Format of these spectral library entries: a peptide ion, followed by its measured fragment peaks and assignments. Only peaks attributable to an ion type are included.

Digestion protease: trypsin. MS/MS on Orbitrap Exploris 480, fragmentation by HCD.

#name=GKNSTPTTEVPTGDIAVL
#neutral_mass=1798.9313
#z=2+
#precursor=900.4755
m/z,int [%],label
231.17,27,y2
371.16,61,int(PTGD)
429.20,26,int(PTTE)
470.24,20,b5-H2O
488.25,30,b5
528.27,35,int(PTTEV)
555.28,38,int(PTGDIA)
693.33,41,b14++
740.87,15,b15-H2O++
749.87,21,b15++
776.39,41,b16-H2O++
787.39,13,b8
825.91,11,b17-H2O++
834.93,11,b17++
884.51,12,y9
898.42,21,b9-H2O
916.44,23,b9
997.49,17,b10-H2O
998.48,14,b10-NH3
1015.51,100,b10
1213.61,10,b12
1312.71,10,y13
1385.66,31,b14
1498.75,13,b15
1569.77,22,b16
$$$$
Probability: 99%

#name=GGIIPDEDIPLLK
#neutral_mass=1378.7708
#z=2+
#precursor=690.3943
m/z,int [%],label
129.10,1,y1-H2O
130.09,1,y1-NH3
147.11,2,y1
200.14,9,a3
211.15,2,int(IP)
213.09,2,int(PD)
228.13,59,b3
260.20,3,y2
313.22,12,a4
324.23,3,int(IIP)
341.22,8,b4
342.13,2,int(PDE)
452.32,1,y4-H2O
457.15,8,int(PDED)
470.33,40,y4
511.29,2,y9-H2O++
520.29,44,y9++
570.24,8,int(PDEDI)
576.83,7,y10++
583.42,8,y5
667.29,2,int(PDEDIP)
698.44,3,y6
827.49,8,y7
942.52,8,y8
1039.57,100,y9
1152.65,3,y10
$$$$
Probability: 99%

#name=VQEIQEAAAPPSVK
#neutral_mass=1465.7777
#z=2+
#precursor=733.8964
m/z,int [%],label
129.10,17,y1-H2O
211.11,9,b2-NH3
228.14,41,b2
357.18,53,b3
430.26,12,y4
527.32,100,y5
598.36,19,y6
669.39,20,y7
740.43,25,y8
869.47,25,y9
980.52,9,y10-NH3
997.53,29,y10
1110.62,14,y11
1239.66,21,y12
$$$$
Probability: 99%

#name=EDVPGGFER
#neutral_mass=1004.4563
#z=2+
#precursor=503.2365
m/z,int [%],label
102.05,1,a1
120.08,1,immonium F
155.08,2,int(PG)
175.12,4,y1
212.10,2,int(PGG)
217.08,4,a2
227.07,10,b2-H2O
245.08,36,b2
326.13,1,b3-H2O
331.67,58,y6++
344.15,3,b3
381.20,2,y7++
488.21,1,int(PGGFE)
508.25,5,y4
565.27,23,y5
644.31,1,y6-H2O
645.30,3,y6-NH3
662.33,100,y6
761.40,4,y7
876.42,1,y8
$$$$
Probability: 99%

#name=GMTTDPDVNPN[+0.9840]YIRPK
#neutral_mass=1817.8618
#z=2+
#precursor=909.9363
m/z,int [%],label
129.10,7,y1-H2O
161.08,6,a2
185.09,8,int(DP-CO)
186.13,8,int(VN-CO)
189.07,13,b2
213.09,13,int(DP)
214.12,18,int(VN)
244.17,8,y2
290.12,19,b3
300.12,12,int(TTD-H2O)
312.16,8,int(PDV)
318.13,16,int(TTD)
373.15,17,b4-H2O
400.27,10,y3
426.20,20,int(PDVN)
488.18,24,b5-H2O
506.19,15,b5
513.35,11,y4
638.28,8,int(PDVNPN[+0.9840])
648.35,7,y11-H2O++
648.84,8,y11-NH3++
657.35,99,y11++
676.42,64,y5
714.87,13,y12++
765.39,6,y13++
791.44,22,y6
799.33,7,b8-H2O
815.90,16,y14++
817.34,23,b8
888.50,98,y7
900.94,12,p-H2O++
931.39,14,b9
1002.54,43,y8
1101.61,22,y9
1216.64,8,y10
1313.69,100,y11
1428.70,16,y12
1529.76,7,y13
1575.74,6,b14
$$$$
Probability: 99%

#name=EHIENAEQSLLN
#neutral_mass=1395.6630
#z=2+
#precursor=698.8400
m/z,int [%],label
101.07,10,immonium Q
102.06,10,a1
110.07,7,immonium H
133.06,67,y1
201.12,12,int(SL)
227.18,7,int(LL)
229.12,18,y2-NH3
240.10,6,int(EQ-H2O)
246.15,70,y2
249.10,12,b2-H2O
258.11,7,int(EQ)
267.11,13,b2
380.19,16,b3
403.67,7,b7-NH3++
412.18,22,b7++
476.21,24,b8++
509.24,11,b4
510.72,100,b9-H2O++
519.73,44,b9++
567.27,10,b10-H2O++
605.27,7,b5-H2O
623.28,15,b5
676.31,10,b6-H2O
694.32,38,b6
805.35,13,b7-H2O
823.36,66,b7
933.41,10,b8-H2O
951.42,32,b8
1020.44,97,b9-H2O
1038.45,72,b9
1133.52,61,b10-H2O
1151.53,50,b10
$$$$
Probability: 99%